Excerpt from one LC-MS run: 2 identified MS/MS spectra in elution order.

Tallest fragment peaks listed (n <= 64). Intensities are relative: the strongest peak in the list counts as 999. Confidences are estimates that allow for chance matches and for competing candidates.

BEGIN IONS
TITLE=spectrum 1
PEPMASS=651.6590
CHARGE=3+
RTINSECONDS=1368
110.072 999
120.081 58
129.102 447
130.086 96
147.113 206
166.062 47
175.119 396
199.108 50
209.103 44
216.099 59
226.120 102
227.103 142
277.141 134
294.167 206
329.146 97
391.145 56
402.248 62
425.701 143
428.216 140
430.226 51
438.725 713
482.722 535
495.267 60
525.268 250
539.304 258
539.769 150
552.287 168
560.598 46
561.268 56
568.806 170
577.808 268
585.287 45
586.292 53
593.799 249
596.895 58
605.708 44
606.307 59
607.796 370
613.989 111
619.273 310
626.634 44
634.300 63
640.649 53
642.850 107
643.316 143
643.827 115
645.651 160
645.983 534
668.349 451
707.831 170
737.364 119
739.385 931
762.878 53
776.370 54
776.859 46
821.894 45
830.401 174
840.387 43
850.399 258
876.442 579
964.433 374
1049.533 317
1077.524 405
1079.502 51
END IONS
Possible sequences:
1. HRWPTGDNIHAEHQVR, probability 99%
Peaks accounted for: 175.119 -> y1, 402.248 -> y3, 539.304 -> y4, 668.349 -> y5, 739.385 -> y6, 876.442 -> y7, 438.725 -> y7^2, 495.267 -> y8^2, 552.287 -> y9^2, 737.364 -> y13^2, 830.401 -> y14^2, 294.167 -> b2, 850.399 -> b7, 425.701 -> b7^2, 964.433 -> b8, 482.722 -> b8^2, 1077.524 -> b9, 607.796 -> b10^2, 643.316 -> b11^2, 707.831 -> b12^2, 776.370 -> b13^2, 840.387 -> b14^2, 821.894 -> y14-NH3^2, 277.141 -> b2-NH3, 634.300 -> b11-H2O^2, 1049.533 -> a9, 645.651 -> prec-H2O^3, 645.983 -> prec-NH3^3, 199.108 -> int. PT, 209.103 -> int. HA, 110.072 -> imm(H)

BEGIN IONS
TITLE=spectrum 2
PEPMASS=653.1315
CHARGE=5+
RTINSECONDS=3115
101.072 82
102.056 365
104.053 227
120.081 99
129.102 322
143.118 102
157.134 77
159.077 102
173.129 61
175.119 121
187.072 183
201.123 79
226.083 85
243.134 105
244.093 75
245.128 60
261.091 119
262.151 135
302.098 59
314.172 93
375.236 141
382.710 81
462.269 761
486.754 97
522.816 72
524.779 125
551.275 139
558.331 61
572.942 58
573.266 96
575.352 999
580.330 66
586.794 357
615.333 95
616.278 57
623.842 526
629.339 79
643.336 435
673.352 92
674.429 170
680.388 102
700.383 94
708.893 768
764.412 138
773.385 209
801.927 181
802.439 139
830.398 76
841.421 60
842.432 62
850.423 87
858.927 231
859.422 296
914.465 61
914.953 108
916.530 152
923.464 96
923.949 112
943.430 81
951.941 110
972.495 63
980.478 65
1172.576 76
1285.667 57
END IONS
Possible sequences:
1. KKDSVDGELEALMENGEGLSDKNQVLSLSR, probability 99%
Peaks accounted for: 175.119 -> y1, 262.151 -> y2, 375.236 -> y3, 462.269 -> y4, 575.352 -> y5, 674.429 -> y6, 916.530 -> y8, 522.816 -> y9^2, 580.330 -> y10^2, 623.842 -> y11^2, 680.388 -> y12^2, 708.893 -> y13^2, 801.927 -> y15^2, 923.464 -> y17^2, 129.102 -> b2^2, 558.331 -> b5, 673.352 -> b6, 859.422 -> b8, 972.495 -> b9, 486.754 -> b9^2, 551.275 -> b10^2, 1172.576 -> b11, 586.794 -> b11^2, 1285.667 -> b12, 643.336 -> b12^2, 773.385 -> b14^2, 830.398 -> b15^2, 572.942 -> b16^3, 951.941 -> b18^2, 245.128 -> y2-NH3, 615.333 -> y11-NH3^2, 700.383 -> y13-NH3^2, 764.412 -> y14-H2O^2, 914.465 -> y17-H2O^2, 914.953 -> y17-NH3^2, 980.478 -> y18-NH3^2, 943.430 -> b18-NH3^2, 159.077 -> int. GE-CO, 173.129 -> int. LS-CO, 187.072 -> int. GE, 201.123 -> int. LS, 226.083 -> int. EN-H2O, 243.134 -> int. EL, 244.093 -> int. EN, 261.091 -> int. ME, 302.098 -> int. DGE, 314.172 -> int. LEA, 101.072 -> imm(Q), 102.056 -> imm(E), 104.053 -> imm(M)

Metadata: Taxon: Homo sapiens. Sample details: strain: HEK293T; medium: DMEM with 10% fetal calf serum and 2 mM glutamine; method: Q Exactive, HCD, label-free. Peptides were generated by digestion with trypsin. Fragmentation: HCD.